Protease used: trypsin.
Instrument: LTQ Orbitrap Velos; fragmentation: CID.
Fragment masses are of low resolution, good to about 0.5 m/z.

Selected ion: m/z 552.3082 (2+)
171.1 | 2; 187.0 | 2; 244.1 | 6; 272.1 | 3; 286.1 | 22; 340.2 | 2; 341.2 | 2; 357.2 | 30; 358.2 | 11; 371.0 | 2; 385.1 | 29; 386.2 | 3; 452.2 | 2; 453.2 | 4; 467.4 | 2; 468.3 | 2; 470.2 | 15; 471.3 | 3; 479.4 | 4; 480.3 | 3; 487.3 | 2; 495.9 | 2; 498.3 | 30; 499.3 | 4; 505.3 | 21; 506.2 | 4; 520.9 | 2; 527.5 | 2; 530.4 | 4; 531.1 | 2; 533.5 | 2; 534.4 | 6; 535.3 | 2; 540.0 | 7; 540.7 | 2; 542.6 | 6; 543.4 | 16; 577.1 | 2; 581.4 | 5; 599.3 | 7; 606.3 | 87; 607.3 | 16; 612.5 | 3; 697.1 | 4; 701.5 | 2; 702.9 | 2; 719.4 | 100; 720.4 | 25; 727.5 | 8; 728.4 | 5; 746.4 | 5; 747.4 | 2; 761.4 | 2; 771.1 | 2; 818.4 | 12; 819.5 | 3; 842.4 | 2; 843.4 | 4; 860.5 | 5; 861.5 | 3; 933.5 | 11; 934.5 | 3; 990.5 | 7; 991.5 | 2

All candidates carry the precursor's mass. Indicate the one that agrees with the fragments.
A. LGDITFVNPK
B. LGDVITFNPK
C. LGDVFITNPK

Final answer: B, LGDVITFNPK.

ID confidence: confident, 99%
Matched peaks: 171.1 (b2); 244.1 (y2); 286.1 (b3); 340.2 (y3-H2O); 357.2 (a4); 358.2 (y3); 385.1 (b4); 386.2 (b4 isotope); 470.2 (a5); 498.3 (b5); 499.3 (b5 isotope); 505.3 (y4); 506.2 (y4 isotope); 543.4 (prec-H2O++); 581.4 (b6-H2O); 599.3 (b6); 606.3 (y5); 607.3 (y5 isotope); 719.4 (y6); 720.4 (y6 isotope); 746.4 (b7); 747.4 (b7 isotope); 818.4 (y7); 819.5 (y7 isotope); 842.4 (b8-H2O); 843.4 (b8-NH3); 860.5 (b8); 861.5 (b8 isotope); 933.5 (y8); 934.5 (y8 isotope); 990.5 (y9); 991.5 (y9 isotope)